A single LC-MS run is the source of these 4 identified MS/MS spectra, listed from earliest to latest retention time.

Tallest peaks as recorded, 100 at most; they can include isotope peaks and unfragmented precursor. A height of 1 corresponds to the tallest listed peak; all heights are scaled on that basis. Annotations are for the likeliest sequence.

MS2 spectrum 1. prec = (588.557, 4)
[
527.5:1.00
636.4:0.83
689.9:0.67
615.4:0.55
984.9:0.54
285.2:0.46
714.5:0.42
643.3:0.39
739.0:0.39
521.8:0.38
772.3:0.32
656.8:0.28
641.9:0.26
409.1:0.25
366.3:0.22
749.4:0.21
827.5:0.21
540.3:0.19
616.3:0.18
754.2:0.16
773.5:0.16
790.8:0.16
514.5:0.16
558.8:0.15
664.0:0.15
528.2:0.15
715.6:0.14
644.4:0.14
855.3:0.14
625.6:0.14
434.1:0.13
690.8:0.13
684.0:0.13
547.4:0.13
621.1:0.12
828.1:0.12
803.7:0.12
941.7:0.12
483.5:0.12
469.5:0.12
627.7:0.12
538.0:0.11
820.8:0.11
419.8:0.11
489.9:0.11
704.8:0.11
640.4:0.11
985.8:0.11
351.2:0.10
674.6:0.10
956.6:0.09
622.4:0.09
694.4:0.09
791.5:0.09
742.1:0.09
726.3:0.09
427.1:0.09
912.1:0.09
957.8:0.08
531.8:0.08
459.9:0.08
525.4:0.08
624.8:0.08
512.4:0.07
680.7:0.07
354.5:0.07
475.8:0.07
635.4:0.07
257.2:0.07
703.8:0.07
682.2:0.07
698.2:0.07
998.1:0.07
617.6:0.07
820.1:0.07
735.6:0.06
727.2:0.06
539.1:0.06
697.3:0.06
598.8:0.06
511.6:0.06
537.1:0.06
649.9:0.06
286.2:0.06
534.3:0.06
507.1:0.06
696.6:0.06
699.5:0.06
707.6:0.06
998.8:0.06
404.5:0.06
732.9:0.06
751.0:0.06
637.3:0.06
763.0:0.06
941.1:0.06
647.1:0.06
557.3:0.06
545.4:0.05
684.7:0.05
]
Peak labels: 257.2 [a2], 285.2 [b2], 351.2 [y3], 527.5 [y13³⁺], 615.4 [y5], 616.3 [y5 isotope], 641.9 [b11²⁺], 643.3 [b6], 644.4 [b6 isotope], 664.0 [y11²⁺], 714.5 [y6], 715.6 [y6 isotope], 739.0 [y19³⁺], 742.1 [y12²⁺], 763.0 [b13²⁺], 772.3 [b7], 773.5 [b7 isotope], 790.8 [y13²⁺], 827.5 [y7], 855.3 [y14²⁺], 941.1 [y16²⁺], 956.6 [y8], 984.9 [y17²⁺]
Sequence: HFVSGDEPREKIELVTYFGK [0.99]
Mods: none
Theoretical neutral mass: 2350.1957 Da
Bonds covered: 14 of 19
Residues whose order the peaks leave open: G5-D6, E10-K11, T16-Y17, F18-K20

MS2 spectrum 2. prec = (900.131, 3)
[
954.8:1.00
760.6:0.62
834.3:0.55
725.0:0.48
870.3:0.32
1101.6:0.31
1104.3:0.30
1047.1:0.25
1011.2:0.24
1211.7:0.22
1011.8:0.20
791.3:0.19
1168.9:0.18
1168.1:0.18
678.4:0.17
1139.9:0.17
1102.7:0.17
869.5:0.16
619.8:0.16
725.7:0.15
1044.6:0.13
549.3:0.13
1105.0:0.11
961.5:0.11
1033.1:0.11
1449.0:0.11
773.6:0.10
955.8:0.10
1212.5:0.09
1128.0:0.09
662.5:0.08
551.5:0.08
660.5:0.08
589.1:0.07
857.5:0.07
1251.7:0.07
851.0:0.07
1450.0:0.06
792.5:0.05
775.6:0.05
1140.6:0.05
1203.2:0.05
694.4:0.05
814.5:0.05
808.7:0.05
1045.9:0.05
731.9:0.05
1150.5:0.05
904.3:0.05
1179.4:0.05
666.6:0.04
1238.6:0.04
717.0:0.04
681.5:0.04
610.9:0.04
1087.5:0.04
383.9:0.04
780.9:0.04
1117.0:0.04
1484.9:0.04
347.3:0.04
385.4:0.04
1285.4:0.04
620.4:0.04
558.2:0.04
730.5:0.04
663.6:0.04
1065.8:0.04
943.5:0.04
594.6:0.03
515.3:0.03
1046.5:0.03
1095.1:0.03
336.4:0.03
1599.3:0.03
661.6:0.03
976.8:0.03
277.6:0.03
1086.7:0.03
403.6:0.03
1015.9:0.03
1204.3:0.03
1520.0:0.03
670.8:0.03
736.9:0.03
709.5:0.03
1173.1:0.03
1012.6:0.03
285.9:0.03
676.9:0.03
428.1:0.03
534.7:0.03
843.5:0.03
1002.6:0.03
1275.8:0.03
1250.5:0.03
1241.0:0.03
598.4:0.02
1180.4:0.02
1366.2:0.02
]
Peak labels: 551.5 [y11²⁺], 619.8 [y12²⁺], 678.4 [b7], 725.0 [y14²⁺], 730.5 [y6], 760.6 [y15²⁺], 791.3 [b8], 834.3 [y16²⁺], 843.5 [y7], 869.5 [y17²⁺], 943.5 [b10-H2O], 954.8 [y19²⁺], 961.5 [b10], 1011.2 [y20²⁺], 1044.6 [y10], 1101.6 [y11], 1102.7 [y11 isotope], 1104.3 [y22²⁺], 1139.9 [y23²⁺], 1168.1 [y24²⁺], 1211.7 [y25²⁺], 1238.6 [y12], 1285.4 [y26²⁺], 1449.0 [y14], 1450.0 [y14 isotope]
Sequence: (+42.01)-SFSGADALLGAFAPLHGGGSLHYALAR [0.99]
Mods: acetylation on the N-terminus
Theoretical neutral mass: 2697.3663 Da
Bonds covered: 16 of 26
Residues whose order the peaks leave open: D6-A7, L9-G10, P14-L15, G18-S20, H22-R27

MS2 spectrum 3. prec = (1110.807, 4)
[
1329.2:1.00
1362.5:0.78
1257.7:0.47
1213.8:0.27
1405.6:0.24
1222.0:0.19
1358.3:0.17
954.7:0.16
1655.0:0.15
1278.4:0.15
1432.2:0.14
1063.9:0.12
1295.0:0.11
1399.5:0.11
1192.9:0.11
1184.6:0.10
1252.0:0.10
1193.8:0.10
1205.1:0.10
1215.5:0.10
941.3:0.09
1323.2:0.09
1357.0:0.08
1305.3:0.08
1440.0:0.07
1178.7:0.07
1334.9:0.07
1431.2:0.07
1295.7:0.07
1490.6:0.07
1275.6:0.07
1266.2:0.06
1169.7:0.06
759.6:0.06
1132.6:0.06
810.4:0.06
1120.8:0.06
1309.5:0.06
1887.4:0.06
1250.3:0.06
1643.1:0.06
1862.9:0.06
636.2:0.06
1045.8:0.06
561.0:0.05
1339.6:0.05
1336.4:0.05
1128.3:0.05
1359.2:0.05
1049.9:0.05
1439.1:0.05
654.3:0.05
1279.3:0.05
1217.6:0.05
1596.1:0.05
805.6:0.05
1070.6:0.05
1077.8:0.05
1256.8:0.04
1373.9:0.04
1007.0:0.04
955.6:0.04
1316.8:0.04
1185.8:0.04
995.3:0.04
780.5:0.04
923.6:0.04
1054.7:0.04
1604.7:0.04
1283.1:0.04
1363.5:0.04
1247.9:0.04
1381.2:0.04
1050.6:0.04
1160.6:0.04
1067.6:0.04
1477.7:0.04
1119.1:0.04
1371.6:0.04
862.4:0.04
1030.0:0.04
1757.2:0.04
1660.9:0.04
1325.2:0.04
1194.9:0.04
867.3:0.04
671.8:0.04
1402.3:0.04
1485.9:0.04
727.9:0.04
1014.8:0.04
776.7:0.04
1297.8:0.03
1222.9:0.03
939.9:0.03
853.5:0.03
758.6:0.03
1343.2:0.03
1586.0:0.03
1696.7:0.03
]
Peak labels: 941.3 [y17²⁺], 1063.9 [b28³⁺], 1120.8 [y10], 1132.6 [b10], 1184.6 [y31³⁺], 1213.8 [y32³⁺], 1252.0 [y11], 1257.7 [y33³⁺], 1295.0 [y34³⁺], 1358.3 [y24²⁺], 1362.5 [y36³⁺], 1432.2 [b38³⁺], 1485.9 [y13], 1655.0 [y29²⁺], 1660.9 [b29²⁺]
Sequence: LNQTTLMSSRPGLYYGQC(+57.02)SEIC(+57.02)GSNHSFMPIVLELVPLK [0.98]
Mods: carbamidomethylation on C18 and carbamidomethylation on C22
Theoretical neutral mass: 4439.1786 Da
Bonds covered: 12 of 38
Residues whose order the peaks leave open: L1-Q3, S9-R10, P11-Y15, G16-C22, G23-H26, S27-F28, P30-L38

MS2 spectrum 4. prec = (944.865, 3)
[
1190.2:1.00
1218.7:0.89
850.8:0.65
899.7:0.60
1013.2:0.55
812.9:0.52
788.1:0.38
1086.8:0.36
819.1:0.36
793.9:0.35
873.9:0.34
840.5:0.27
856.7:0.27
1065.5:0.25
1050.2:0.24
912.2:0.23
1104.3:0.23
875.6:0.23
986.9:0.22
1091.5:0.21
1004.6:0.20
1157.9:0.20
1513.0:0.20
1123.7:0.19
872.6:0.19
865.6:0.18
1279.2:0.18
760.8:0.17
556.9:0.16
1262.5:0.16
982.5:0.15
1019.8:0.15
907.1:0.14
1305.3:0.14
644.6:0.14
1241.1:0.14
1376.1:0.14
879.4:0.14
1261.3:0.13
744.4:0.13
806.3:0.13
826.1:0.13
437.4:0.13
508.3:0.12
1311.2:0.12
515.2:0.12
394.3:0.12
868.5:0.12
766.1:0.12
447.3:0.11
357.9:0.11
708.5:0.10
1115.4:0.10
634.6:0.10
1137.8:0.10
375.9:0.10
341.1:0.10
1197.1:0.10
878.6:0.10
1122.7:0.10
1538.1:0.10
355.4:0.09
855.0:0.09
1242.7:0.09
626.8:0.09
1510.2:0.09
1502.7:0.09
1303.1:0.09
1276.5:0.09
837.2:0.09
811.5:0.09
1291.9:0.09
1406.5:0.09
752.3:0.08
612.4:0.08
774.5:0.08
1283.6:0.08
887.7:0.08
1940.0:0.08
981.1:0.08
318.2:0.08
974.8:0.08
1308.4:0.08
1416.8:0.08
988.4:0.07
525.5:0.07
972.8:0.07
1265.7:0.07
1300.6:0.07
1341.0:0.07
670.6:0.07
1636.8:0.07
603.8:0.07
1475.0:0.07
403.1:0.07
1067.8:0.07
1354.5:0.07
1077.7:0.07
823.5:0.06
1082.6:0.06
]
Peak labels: 447.3 [y4], 788.1 [b16-H2O²⁺], 793.9 [y22³⁺], 812.9 [y23³⁺], 819.1 [y15²⁺], 850.8 [y24³⁺], 875.6 [y16²⁺], 899.7 [y8], 912.2 [y26³⁺], 1013.2 [y18²⁺], 1065.5 [b11-H2O], 1091.5 [y20²⁺], 1123.7 [y10-H2O], 1190.2 [y22²⁺], 1218.7 [y23²⁺], 1265.7 [b13-H2O], 1283.6 [b13], 1311.2 [y25²⁺], 1636.8 [y15]
Sequence: VIALGPTGVQFLSPVIVEIPHFASQGR [0.90]
Mods: none
Theoretical neutral mass: 2831.5698 Da
Bonds covered: 12 of 26
Residues whose order the peaks leave open: P6-T7, G8-V9, Q10-F11, P14-I19, P20-A23, S24-R27

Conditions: Organism(s): Bos taurus. Sample conditions: material: brain cortex; health: healthy; treatment: adult (7-12 years). The proteins underwent trypsin digestion. Fragmentation: CID; instrument: LTQ Orbitrap. Fragment m/z values are accurate only to about 0.5.